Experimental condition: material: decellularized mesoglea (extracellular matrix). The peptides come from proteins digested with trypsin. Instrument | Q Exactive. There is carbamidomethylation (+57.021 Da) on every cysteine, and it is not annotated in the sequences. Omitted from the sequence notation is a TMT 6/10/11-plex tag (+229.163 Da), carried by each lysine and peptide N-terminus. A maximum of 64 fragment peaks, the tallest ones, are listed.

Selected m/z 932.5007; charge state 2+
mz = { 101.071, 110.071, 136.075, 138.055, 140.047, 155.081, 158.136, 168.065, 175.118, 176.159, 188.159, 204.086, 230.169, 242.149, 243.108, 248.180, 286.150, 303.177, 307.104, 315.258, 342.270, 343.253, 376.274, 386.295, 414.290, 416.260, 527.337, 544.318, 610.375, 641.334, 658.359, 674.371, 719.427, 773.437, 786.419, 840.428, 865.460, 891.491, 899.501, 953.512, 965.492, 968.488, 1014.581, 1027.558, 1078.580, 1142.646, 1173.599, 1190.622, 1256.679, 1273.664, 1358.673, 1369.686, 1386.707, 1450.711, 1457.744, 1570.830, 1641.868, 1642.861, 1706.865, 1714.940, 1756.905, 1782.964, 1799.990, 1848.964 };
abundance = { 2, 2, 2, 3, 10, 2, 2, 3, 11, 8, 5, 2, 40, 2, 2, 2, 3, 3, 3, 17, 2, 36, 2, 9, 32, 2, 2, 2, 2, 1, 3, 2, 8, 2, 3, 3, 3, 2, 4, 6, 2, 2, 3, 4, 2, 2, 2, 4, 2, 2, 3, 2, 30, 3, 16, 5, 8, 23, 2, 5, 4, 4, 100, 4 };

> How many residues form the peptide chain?
13 amino acid residues.

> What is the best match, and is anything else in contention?
  LAP[+15.9949]M[+15.9949]YQLQNQIQR (90%)

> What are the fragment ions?
immonium Q 101.07 | immonium Y 136.08 | y1 175.12 | intact tag 230.17 | y2-NH3 286.15 | y2 303.18 | a1 315.26 | b1 343.25 | a2 386.30 | b2 414.29 | y3 416.26 | b3 527.34 | y4 544.32 | b4-CH4SO 610.38 | y5-NH3 641.33 | y5 658.36 | b4 674.37 | b5-CH4SO 773.44 | y6 786.42 | y7 899.50 | b6 965.49 | b7-CH4SO 1014.58 | y8 1027.56 | b7 1078.58 | y9-NH3 1173.60 | y9 1190.62 | b9-CH4SO 1256.68 | y10-CH4SO 1273.66 | y11-CH4SO 1386.71 | y11 1450.71 | y12-CH4SO 1457.74

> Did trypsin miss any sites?
It has none.